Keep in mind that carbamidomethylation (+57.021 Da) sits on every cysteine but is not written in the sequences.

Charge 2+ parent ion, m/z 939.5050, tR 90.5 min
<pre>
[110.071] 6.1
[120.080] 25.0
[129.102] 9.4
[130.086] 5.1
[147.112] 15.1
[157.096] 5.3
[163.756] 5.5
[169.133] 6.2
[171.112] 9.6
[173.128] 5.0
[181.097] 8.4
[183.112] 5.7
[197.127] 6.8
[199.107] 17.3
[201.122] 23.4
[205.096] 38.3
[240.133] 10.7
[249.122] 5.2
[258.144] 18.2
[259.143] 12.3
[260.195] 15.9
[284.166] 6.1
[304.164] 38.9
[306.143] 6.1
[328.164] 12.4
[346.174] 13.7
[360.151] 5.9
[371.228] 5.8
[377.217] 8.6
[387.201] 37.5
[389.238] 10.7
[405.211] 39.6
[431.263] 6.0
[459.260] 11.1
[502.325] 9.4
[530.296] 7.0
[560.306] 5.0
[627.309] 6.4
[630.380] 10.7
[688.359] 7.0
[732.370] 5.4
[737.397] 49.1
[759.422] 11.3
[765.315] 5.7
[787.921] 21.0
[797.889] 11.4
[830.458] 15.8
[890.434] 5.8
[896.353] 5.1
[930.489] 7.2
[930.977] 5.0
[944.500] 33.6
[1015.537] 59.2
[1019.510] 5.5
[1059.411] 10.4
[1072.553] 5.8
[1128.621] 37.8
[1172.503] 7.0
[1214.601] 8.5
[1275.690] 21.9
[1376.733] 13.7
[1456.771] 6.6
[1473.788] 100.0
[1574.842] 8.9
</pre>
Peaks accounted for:
147.11,y1 +K
260.20,y2 +I
389.24,y3 +E
502.33,y4 +L
630.38,y5 +Q
759.42,y6 +E
830.46,y7 +A
944.50,y8 +N
1015.54,y9 +A
1128.62,y10 +L
1275.69,y11 +F
1376.73,y12 +T
1473.79,y13 +P
737.40,y13++
1574.84,y14 +T
787.92,y14++
205.10,b2 +FG
304.16,b3 +V
405.21,b4 +T
129.10,y1-H2O
130.09,y1-NH3
371.23,y3-H2O
1456.77,y13-NH3
387.20,b4-H2O
732.37,b7-H2O
377.22,a4
930.49,parent-H2O++
157.10,int GV
171.11,int TP-CO
173.13,int VT-CO
181.10,int TP-H2O
183.11,int VT-H2O
199.11,int TP
201.12,int VT
240.13,int GVT-H2O
249.12,int TF
258.14,int GVT
328.16,int PTF-H2O
346.17,int PTF
459.26,int PTFL
530.30,int PTFLA
120.08,immonium F
Ranking: {"FGVTPTFLANAEQLEIK": "99%"}
Mass error: +1.1 ppm
Explained intensity: 85%
Backbone bonds with an ion: 15 of 16
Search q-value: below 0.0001
From protein: glutamate synthase (ferredoxin) (AXG93_3217s1470, A0A176VWF3)
Protein positions: 1071-1087
Species: Marchantia polymorpha
Residues whose order the peaks leave open: F1-G2

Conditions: Taxonomy: Marchantia polymorpha. Conditions of this sample: run type: fraction series; material: thallus with rhizoids; pooled conditions: Tak-1, Tak-2, Mpfer-1, Mpmri-1; extract: strong cation exchange fractionation; fraction: SCX fraction 8. The enzyme used for digestion was trypsin. Instrument: Q Exactive Plus, HCD.